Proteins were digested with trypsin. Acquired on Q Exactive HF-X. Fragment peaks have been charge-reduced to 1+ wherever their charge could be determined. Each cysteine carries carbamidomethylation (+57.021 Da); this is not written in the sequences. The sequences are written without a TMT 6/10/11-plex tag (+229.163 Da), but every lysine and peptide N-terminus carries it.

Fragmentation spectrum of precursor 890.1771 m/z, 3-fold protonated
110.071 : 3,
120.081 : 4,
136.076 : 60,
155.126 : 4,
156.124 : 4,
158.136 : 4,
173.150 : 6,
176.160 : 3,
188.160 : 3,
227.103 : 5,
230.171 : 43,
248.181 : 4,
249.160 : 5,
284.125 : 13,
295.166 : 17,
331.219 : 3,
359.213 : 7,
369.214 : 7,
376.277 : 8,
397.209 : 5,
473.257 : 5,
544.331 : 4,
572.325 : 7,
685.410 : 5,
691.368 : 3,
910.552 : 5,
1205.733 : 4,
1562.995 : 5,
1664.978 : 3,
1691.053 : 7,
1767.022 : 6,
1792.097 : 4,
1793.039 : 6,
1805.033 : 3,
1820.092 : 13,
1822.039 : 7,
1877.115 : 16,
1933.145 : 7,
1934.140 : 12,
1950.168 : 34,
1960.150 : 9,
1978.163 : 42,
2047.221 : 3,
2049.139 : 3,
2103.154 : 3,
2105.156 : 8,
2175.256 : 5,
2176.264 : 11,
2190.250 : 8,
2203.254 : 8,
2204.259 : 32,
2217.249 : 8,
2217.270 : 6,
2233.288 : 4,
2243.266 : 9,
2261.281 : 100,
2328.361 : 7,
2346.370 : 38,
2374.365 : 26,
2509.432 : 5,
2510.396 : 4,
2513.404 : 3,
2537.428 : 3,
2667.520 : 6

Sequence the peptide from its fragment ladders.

The neutral mass is 2667.509 Da for the 3+ precursor at m/z 890.1771.

b ions read from the N-terminal end; the starting point is a proton (1.007):
b1 359.213: +358.206 = E with the terminal +229.16
b2 473.257: +114.044 = N
b3 572.325: +99.068 = V
b4 685.410: +113.085 = L/I
b6 1205.733: +520.323 = a gap (could be K(+229.16) + Y, in either order)
b7 1562.995: +357.262 = K(+229.16)
b8 1691.053: +128.058 = Q
b9 1820.092: +129.039 = E
b10 1877.115: +57.023 = G
b11 1978.163: +101.048 = T
b13 2204.259: +226.096 = a gap (could be E + P, in either order)
b14 2261.281: +57.022 = G
b15 2374.365: +113.084 = L/I
b16 2537.428: +163.063 = Y
The gap from the last b ion to the whole peptide (MH+, less water) is 113.08, which corresponds to L/I

Sequence with mass gaps: ENVL<gap 520.323>KQEGT<gap 226.096>GLYL. I and L are not distinguished.

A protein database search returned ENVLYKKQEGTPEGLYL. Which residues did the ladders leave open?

YK[TMT6plex] weighs 520.321, for the gap of 520.323.
PE weighs 226.095, for the gap of 226.096.
Its calculated mass is 2667.509 Da, and the precursor gives 2667.509.

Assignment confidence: high
Marked peaks: 2261.28 is b14, 136.08 is imm(Y), 230.17 is whole tag, 1978.16 is b11, 2346.37 is a15, 1950.17 is a11, 2204.26 is b13, 2374.37 is b15, 295.17 is y2, 1877.12 is b10, 284.13 is PEG internal, 1820.09 is b9, 2176.26 is a13, 1960.15 is b11-H2O, 2243.27 is b14-H2O, 1691.05 is b8, 572.33 is b3, 359.21 is b1, 685.41 is b4, 473.26 is b2, 910.55 is b9²⁺, 397.21 is PEGL internal, 227.10 is PE internal, 2509.43 is a16, 1563.00 is b7, 2233.29 is a14, 1792.10 is a9, 544.33 is a3, 1205.73 is b6, 2537.43 is b16, 691.37 is y6, 331.22 is a1